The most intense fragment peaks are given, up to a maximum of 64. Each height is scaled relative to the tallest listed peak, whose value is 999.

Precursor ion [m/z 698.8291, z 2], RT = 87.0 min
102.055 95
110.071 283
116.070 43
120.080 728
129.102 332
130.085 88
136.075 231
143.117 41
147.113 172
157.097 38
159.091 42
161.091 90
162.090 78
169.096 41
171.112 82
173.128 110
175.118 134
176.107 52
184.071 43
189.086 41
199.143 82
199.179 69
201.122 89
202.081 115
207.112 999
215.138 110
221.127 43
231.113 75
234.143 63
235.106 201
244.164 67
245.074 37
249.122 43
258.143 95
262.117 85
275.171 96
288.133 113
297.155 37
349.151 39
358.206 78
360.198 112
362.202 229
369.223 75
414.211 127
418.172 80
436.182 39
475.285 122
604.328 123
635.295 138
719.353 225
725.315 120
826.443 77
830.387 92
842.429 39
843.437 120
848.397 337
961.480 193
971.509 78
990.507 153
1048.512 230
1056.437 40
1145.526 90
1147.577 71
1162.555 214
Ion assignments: 147.113 -> y(1) +K | 275.171 -> y(2) +Q | 362.202 -> y(3) +S | 475.285 -> y(4) +L | 604.328 -> y(5) +E | 719.353 -> y(6) +D | 848.397 -> y(7) +E | 961.480 -> y(8) +L | 1048.512 -> y(9) +S | 1162.555 -> y(10) +N | 235.106 -> b(2) +SF | 349.151 -> b(3) +N | 436.182 -> b(4) +S | 129.102 -> y(1)-18 | 130.085 -> y(1)-17 | 258.143 -> y(2)-17 | 830.387 -> y(7)-18 | 1145.526 -> y(10)-17 | 418.172 -> b(4)-18 | 207.112 -> a(2) | 173.128 -> SL-28 internal | 184.071 -> NS-18 internal | 201.122 -> SL internal | 202.081 -> NS internal | 245.074 -> ED internal | 262.117 -> FN internal | 102.055 -> Imm-E | 120.080 -> Imm-F
Leading candidate: SFNSLEDELSQK (0.90)
PTMs: none
Chemical formula: C59H93N15O24
Precursor error: -5.8 ppm
Share of listed intensity explained: 63%
Cleavages seen: 10 of 11
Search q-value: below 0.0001
Source protein: F-actin-capping protein subunit beta (MEDL_27842, A0A8S3RZX3)
Species: Mytilus edulis
Observed mass: 1395.644 Da
Stretches of unproven order: S1-F2

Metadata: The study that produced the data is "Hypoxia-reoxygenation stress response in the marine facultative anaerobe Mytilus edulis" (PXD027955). Taxon: Mytilus edulis. The sample: material: digestive gland mitochondria; extract: phosphoprotein enrichment; treatment: normoxic control. Peptides were produced with trypsin as the protease. Tandem mass spectra were obtained on Q Exactive.